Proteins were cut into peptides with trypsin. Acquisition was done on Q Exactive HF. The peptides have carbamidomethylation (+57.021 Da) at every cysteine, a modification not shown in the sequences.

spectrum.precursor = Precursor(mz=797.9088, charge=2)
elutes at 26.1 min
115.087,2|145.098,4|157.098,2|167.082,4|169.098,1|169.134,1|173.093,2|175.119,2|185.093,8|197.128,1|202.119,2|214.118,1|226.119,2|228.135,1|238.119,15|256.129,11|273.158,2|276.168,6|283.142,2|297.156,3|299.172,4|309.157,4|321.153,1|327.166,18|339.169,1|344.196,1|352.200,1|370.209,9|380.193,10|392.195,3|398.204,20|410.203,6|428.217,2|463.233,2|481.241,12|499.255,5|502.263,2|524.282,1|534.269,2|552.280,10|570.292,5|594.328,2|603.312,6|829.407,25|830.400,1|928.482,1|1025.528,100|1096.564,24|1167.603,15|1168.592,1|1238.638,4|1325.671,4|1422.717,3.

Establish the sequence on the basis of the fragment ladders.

Since the precursor at m/z 797.9088 has charge 2+, its neutral mass is 1593.803 Da.

y series (read from the C-terminus; start 19.018, water plus a proton):
y1 175.119: +156.101 = R
y2 276.168: +101.049 = T
y4 502.263: +226.095 = possibly E + P (order not shown)
y5 603.312: +101.049 = T
y7 829.407: +226.095 = possibly E + P (order not shown)
y8 928.482: +99.075 = V
y9 1025.528: +97.046 = P
y10 1096.564: +71.036 = A
y11 1167.603: +71.039 = A
y12 1238.638: +71.035 = A
y13 1325.671: +87.033 = S
y14 1422.717: +97.046 = P
From the end of the y ladder to the whole peptide (MH+): 172.09 = possibly A + T (order not shown)

b fragments, read from the N-terminus, starting with one proton (1.007):
b2 173.093: +172.086 = possibly A + T (order not shown)
b? 428.217: +255.124 = residues left unassigned
b? 499.255: +71.038 = A
b? 570.292: +71.037 = A

What the steps support is [172.086]PSAAAPV[226.095]T[226.095]TR; they leave the rest open.

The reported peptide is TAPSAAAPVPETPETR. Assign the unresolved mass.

172.086: TA, 172.085 by calculation
226.095: PE, 226.095 by calculation
226.095: PE, 226.095 by calculation
Total: 1593.800 Da calculated, 1593.803 Da from the precursor.

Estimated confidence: 99%
Ions assigned:
145.098  a2
157.098  int. PS-CO
167.082  int. PS-H2O
169.098  int. AP
169.134  int. PV-CO
173.093  b2
175.119  y1
185.093  int. PS
197.128  int. PV
214.118  int. AAA
238.119  int. APS-H2O
256.129  int. APS
276.168  y2
327.166  int. APSA
339.169  b4-H2O
398.204  int. PSAAA
410.203  b5-H2O
428.217  b5
481.241  b6-H2O
499.255  b6
502.263  y4
552.280  b7-H2O
570.292  b7
603.312  y5
829.407  y7
928.482  y8
1025.528  y9
1096.564  y10
1167.603  y11
1238.638  y12
1325.671  y13
1422.717  y14